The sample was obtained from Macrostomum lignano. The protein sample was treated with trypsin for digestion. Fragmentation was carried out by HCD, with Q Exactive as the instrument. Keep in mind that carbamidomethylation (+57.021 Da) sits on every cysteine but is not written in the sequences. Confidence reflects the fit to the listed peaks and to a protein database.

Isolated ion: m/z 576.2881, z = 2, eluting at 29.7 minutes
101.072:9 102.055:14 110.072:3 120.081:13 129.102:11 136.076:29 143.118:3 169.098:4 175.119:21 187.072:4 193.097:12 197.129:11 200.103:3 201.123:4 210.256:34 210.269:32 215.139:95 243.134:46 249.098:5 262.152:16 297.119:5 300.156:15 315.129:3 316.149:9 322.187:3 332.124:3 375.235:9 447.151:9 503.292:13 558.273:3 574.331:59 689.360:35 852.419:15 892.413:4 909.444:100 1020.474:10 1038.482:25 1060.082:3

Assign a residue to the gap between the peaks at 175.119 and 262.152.
The step is 87.033; serine (S) has residue mass 87.032 and matches it.

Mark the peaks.
175.12 -> y(1)+ | 262.15 -> y(2)+ | 375.24 -> y(3)+ | 503.29 -> y(4)+ | 574.33 -> y(5)+ | 689.36 -> y(6)+ | 852.42 -> y(7)+ | 909.44 -> y(8)+ | 1038.48 -> y(9)+ | 243.13 -> b(2)+ | 300.16 -> b(3)+ | 892.41 -> y(8)-NH3+ | 1020.47 -> y(9)-H2O+ | 215.14 -> a(2)+ | 187.07 -> internal EG | 200.10 -> internal AQ | 201.12 -> internal LS | 315.13 -> internal DAQ | 101.07 -> immonium Q | 102.06 -> immonium E | 136.08 -> immonium Y

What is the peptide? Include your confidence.
LEGYDAQLSR
Estimated confidence: confident, 99%

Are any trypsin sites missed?
None were missed.

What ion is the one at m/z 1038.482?
The peak at m/z 1038.482 comes from y(9)+, that is, the last 9 residues (EGYDAQLSR), charge 1+.